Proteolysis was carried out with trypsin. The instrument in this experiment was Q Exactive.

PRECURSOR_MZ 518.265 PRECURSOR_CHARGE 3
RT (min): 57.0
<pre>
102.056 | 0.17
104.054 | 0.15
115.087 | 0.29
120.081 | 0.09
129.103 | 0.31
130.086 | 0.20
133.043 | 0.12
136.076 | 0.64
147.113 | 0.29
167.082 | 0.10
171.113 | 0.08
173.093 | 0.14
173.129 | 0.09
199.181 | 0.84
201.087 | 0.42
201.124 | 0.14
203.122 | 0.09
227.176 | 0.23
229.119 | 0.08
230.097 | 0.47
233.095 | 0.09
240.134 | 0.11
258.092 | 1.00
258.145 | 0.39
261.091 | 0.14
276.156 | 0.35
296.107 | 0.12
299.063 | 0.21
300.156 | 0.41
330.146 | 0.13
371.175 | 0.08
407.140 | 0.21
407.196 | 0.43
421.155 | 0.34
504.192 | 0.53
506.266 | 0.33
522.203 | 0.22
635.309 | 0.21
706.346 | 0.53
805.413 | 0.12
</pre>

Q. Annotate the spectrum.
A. 147.113 (y1) | 276.156 (y2) | 407.196 (y3) | 506.266 (y4) | 635.309 (y5) | 706.346 (y6) | 805.413 (y7) | 227.176 (b2) | 129.103 (y1-18) | 130.086 (y1-17) | 258.145 (y2-18) | 199.181 (a2) | 171.113 (internal VA) | 173.093 (internal AE-28) | 173.129 (internal TV-28) | 201.087 (internal AE) | 201.124 (internal TV) | 229.119 (internal EV) | 230.097 (internal PC[Carbamidomethyl]-28) | 233.095 (internal ME-28) | 258.092 (internal PC[Carbamidomethyl]) | 261.091 (internal ME) | 300.156 (internal VAE) | 371.175 (internal LPC[Carbamidomethyl]) | 421.155 (internal PC[Carbamidomethyl]Y) | 522.203 (internal PC[Carbamidomethyl]YT) | 102.056 (imm(E)) | 104.054 (imm(M)) | 133.043 (imm(C(cam))) | 136.076 (imm(Y))

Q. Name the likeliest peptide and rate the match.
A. ILPC[Carbamidomethyl]YTVAEVMEK [high]

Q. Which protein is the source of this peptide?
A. ArgE/DapE family peptidase (HMPREF9195_02074, A0AA87TE75, Treponema medium), residues 288 to 300.

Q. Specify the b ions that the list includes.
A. b2.

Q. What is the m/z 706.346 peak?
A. m/z 706.346 is due to y6, that is, the last 6 residues (AEVMEK), charge 1+.

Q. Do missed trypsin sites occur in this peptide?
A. There are none.